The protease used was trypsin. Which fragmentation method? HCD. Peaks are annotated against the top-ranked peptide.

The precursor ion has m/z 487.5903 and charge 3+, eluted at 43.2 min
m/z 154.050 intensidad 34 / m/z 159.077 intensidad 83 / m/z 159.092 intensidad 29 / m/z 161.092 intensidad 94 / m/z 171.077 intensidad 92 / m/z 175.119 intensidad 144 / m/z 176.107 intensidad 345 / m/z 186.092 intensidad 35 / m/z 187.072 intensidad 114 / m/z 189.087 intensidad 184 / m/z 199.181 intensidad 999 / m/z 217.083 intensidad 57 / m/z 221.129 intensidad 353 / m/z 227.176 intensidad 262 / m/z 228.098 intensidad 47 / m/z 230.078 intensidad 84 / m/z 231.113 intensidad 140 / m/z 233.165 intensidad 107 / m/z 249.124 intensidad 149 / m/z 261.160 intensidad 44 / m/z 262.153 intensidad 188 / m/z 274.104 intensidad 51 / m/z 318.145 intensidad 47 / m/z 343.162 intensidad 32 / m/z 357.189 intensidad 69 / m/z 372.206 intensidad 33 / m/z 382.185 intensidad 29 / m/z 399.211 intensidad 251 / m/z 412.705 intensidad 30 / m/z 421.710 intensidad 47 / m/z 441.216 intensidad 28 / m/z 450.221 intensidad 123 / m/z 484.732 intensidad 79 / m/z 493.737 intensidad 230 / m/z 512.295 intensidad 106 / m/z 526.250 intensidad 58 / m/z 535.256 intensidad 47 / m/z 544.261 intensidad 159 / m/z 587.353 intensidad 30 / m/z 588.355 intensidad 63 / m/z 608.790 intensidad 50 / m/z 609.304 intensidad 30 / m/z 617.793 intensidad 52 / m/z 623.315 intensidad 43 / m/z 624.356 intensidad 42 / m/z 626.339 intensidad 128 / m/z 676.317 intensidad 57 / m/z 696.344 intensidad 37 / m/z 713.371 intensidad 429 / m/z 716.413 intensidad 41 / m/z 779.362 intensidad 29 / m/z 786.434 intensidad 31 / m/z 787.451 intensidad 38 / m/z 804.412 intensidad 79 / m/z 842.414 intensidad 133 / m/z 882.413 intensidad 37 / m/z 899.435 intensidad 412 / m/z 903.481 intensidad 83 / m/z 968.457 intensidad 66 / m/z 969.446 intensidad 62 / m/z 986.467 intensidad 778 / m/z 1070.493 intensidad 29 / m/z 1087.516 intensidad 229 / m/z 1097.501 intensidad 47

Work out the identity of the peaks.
{"175.119": "y1 +R", "262.153": "y2 +S", "399.211": "y3 +H", "512.295": "y4 +L", "626.339": "y5 +N", "713.371": "y6 +S", "357.189": "y6^2+", "842.414": "y7 +E", "421.710": "y7^2+", "899.435": "y8 +G", "450.221": "y8^2+", "986.467": "y9 +S", "493.737": "y9^2+", "1087.516": "y10 +T", "544.261": "y10^2+", "617.793": "y11^2+ +F", "227.176": "b2 +II", "382.185": "y3-17", "696.344": "y6-17", "412.705": "y7-18^2+", "882.413": "y8-17", "441.216": "y8-18^2+", "968.457": "y9-18", "969.446": "y9-17", "484.732": "y9-18^2+", "1070.493": "y10-17", "535.256": "y10-18^2+", "608.790": "y11-18^2+", "199.181": "a2", "159.077": "int GE-28", "161.092": "int TS-28", "171.077": "int TS-18", "187.072": "int GE", "189.087": "int TS", "217.083": "int ES", "221.129": "int FT-28", "231.113": "int FT-18", "233.165": "int IF-28", "249.124": "int FT", "261.160": "int IF", "274.104": "int SGE"}

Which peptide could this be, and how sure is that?
IIFTSGESNLHSR
How sure: very strong, 99%
Other candidates: none

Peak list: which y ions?
y1, y2, y3, y4, y5, y6, y7, y8, y9, y10 and y11.

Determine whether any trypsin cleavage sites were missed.
There are none.

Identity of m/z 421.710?
m/z 421.710 is due to y7^2+, that is, the last 7 residues (ESNLHSR), charge 2+.